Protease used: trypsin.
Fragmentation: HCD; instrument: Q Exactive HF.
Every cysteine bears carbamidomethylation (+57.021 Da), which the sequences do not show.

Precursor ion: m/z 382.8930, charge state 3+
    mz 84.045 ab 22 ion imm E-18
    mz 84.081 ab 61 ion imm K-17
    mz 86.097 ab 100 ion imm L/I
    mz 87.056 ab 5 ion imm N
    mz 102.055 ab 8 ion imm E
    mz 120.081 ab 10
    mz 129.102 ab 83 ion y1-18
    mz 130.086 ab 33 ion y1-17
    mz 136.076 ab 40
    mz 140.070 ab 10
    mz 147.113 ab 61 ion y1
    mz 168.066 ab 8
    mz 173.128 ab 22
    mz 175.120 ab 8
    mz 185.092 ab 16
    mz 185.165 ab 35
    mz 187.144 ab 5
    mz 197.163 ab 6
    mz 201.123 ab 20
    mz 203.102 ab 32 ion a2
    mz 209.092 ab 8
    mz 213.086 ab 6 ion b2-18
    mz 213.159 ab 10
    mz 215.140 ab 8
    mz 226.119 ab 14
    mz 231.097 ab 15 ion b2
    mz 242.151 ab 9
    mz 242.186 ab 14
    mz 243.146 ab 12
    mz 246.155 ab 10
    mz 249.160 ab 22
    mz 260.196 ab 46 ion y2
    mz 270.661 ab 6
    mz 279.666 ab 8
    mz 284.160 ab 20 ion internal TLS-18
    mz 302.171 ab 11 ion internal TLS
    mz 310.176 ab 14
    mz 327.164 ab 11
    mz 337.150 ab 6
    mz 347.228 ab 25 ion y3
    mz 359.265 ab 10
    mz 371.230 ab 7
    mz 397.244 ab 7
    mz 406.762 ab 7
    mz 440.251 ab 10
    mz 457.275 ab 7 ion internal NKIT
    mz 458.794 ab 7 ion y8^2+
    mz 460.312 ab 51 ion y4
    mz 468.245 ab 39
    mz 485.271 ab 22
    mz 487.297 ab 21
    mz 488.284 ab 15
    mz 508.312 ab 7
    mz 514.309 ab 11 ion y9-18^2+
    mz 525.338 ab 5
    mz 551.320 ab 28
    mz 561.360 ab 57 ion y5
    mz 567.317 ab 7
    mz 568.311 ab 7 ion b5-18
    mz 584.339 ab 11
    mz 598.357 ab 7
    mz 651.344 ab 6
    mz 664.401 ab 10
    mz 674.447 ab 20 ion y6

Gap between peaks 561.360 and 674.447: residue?
The residue matching the gap of 113.087 is leucine or isoleucine (L/I), residue mass 113.084.

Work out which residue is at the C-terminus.
K = lysine.

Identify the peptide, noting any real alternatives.
TENKITLSIK
Probability: 0.90
Further peaks fit a co-eluting peptide: KIENVTTVLK (3+, m/z 382.24): 242.186 b2, 359.265 y3, 371.230 b3, 485.271 b4, 584.339 b5